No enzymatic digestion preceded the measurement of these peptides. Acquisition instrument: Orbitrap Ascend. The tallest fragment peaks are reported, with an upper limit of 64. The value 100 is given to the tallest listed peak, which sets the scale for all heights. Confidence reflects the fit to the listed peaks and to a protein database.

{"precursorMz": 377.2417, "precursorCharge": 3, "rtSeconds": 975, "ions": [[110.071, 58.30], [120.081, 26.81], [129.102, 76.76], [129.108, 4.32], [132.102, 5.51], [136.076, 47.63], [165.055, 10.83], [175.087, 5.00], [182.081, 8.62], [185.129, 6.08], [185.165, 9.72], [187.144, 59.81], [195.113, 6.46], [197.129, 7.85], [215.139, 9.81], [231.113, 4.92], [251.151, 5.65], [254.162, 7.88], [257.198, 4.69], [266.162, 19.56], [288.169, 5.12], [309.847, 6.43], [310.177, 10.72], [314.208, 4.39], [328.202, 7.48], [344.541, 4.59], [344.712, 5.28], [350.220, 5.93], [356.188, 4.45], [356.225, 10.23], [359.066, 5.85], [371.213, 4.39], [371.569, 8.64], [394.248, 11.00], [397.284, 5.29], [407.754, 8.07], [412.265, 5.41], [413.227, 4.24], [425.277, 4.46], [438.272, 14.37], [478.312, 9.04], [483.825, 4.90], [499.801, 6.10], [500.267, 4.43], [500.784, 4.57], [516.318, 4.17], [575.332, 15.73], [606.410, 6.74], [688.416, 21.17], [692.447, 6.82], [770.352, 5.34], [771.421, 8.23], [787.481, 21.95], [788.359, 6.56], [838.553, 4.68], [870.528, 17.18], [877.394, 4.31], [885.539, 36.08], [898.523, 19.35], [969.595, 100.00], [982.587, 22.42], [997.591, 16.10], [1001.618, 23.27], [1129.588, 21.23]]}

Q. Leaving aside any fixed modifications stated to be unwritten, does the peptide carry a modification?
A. No reportable modification.

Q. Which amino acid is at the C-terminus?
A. That is tyrosine (Y).

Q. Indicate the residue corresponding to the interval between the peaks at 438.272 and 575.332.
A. The residue mass of histidine (H) is 137.059, which matches the gap of 137.060.

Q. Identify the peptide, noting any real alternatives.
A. {"KTIVIHKKY": "firm, 99%"}

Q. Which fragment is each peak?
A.
| m/z | ion |
|---|---|
| 182.081 | y1 |
| 310.177 | y2 |
| 438.272 | y3 |
| 575.332 | y4 |
| 288.169 | y4²⁺ |
| 688.416 | y5 |
| 344.712 | y5²⁺ |
| 787.481 | y6 |
| 394.248 | y6²⁺ |
| 1001.618 | y8 |
| 692.447 | b6 |
| 425.277 | b4-NH3 |
| 371.569 | precursor-NH3³⁺ |
| 314.208 | int TIV |
| 350.220 | int VIH |
| 478.312 | int VIHK |
| 110.071 | immonium H |
| 136.076 | immonium Y |